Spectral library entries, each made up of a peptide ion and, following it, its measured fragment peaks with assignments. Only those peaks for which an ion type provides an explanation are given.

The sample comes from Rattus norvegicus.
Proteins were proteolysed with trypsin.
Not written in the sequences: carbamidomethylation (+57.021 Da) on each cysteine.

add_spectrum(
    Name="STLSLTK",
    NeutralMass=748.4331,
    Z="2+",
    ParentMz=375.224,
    peak_list={
    60.045: (49, "a1"),
    74.061: (10, "T immonium"),
    84.081: (19, "K-NH3 immonium"),
    86.097: (100, "L/I immonium"),
    101.108: (3, "K immonium"),
    129.102: (28, "y1-H2O"),
    130.086: (15, "y1-NH3"),
    147.113: (33, "y1"),
    161.092: (65, "a2"),
    171.076: (11, "b2-H2O"),
    173.129: (11, "LS-CO internal"),
    183.113: (2, "LS-H2O internal"),
    187.144: (22, "TL-CO internal"),
    189.087: (31, "b2"),
    197.129: (12, "TL-H2O internal"),
    201.123: (20, "LS internal"),
    215.139: (10, "TL internal"),
    230.150: (18, "y2-H2O"),
    248.160: (66, "y2"),
    284.160: (12, "b3-H2O"),
    302.171: (13, "b3"),
    343.234: (4, "y3-H2O"),
    361.244: (18, "y3"),
    366.219: (5, "precursor-H2O++"),
    415.256: (7, "TLSL internal"),
    430.265: (7, "y4-H2O"),
    448.277: (67, "y4"),
    543.350: (12, "y5-H2O"),
    561.361: (65, "y5"),
    662.408: (5, "y6")
}
)
Est. probability: 99%

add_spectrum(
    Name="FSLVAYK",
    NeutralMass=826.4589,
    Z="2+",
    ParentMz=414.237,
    peak_list={
    72.081: (5, "V immonium"),
    84.081: (5, "K-NH3 immonium"),
    86.097: (19, "L/I immonium"),
    120.081: (100, "F immonium"),
    129.102: (8, "y1-H2O"),
    130.086: (5, "y1-NH3"),
    136.076: (7, "Y immonium"),
    147.113: (12, "y1"),
    173.129: (3, "SL-CO internal"),
    185.165: (1, "LV-CO internal"),
    201.123: (4, "SL internal"),
    207.113: (19, "a2"),
    213.160: (5, "LV internal"),
    217.098: (2, "b2-H2O"),
    235.107: (7, "b2"),
    284.196: (5, "LVA internal"),
    292.165: (2, "y2-H2O"),
    300.191: (7, "SLV internal"),
    310.176: (17, "y2"),
    330.183: (3, "b3-H2O"),
    371.229: (4, "SLVA internal"),
    381.214: (18, "y3"),
    480.281: (11, "y4"),
    593.367: (9, "y5"),
    680.398: (16, "y6")
}
)
Est. probability: 99%

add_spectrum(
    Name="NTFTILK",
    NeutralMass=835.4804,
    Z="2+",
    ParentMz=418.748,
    peak_list={
    74.061: (41, "T immonium"),
    84.081: (48, "K-NH3 immonium"),
    86.097: (100, "L/I immonium"),
    87.056: (77, "a1"),
    120.081: (36, "F immonium"),
    129.103: (66, "y1-H2O"),
    130.086: (55, "y1-NH3"),
    147.113: (96, "y1"),
    187.144: (12, "TI-CO internal"),
    188.103: (47, "a2"),
    198.088: (10, "b2-H2O"),
    215.139: (22, "TI internal"),
    216.098: (21, "b2"),
    221.129: (21, "TF-CO internal"),
    231.113: (32, "TF-H2O internal"),
    242.186: (14, "y2-H2O"),
    249.124: (17, "TF internal"),
    260.197: (96, "y2"),
    332.161: (9, "TFT-H2O internal"),
    344.197: (39, "FTI-H2O internal"),
    345.156: (5, "b3-H2O"),
    350.172: (5, "TFT internal"),
    362.207: (8, "FTI internal"),
    373.281: (24, "y3"),
    409.743: (5, "precursor-H2O++"),
    446.204: (9, "b4-H2O"),
    447.187: (8, "b4-NH3"),
    474.329: (73, "y4"),
    603.389: (8, "y5-H2O"),
    621.397: (45, "y5"),
    722.444: (7, "y6")
}
)
Est. probability: 99%